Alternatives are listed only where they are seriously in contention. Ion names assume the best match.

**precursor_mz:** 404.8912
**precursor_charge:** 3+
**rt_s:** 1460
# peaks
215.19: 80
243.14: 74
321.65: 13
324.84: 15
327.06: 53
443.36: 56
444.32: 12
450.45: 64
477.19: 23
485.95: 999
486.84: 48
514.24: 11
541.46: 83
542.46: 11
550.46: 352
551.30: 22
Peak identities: 443.36 -> y4, 450.45 -> y8^2+, 485.95 -> y9^2+, 550.46 -> y10^2+, 243.14 -> b2, 514.24 -> b5, 541.46 -> y10-H2O^2+, 215.19 -> a2, 444.32 -> y4 isotope
Candidate: IEAAEQQPAKK, 0.99
Elemental formula: C52H89N15O18
Calculated mass: 1211.6510 Da
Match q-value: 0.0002
Organism: Bdellovibrio bacteriovorus
Neutral mass: 1211.652 Da
Order not fixed by the main ion series: A4-E5, P8-K11

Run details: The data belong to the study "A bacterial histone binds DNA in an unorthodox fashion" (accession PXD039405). Recorded for this sample: organism: Bdellovibrio bacteriovorus; material: cells; extract: sucrose gradient top fraction (soluble cytosolic proteins); method: LTQ Orbitrap Velos, CID, 120 min stepped gradient. Digestion enzyme: trypsin. The technique used to fragment the peptides was CID. Low-resolution MS/MS; allow 0.5 m/z on fragment masses.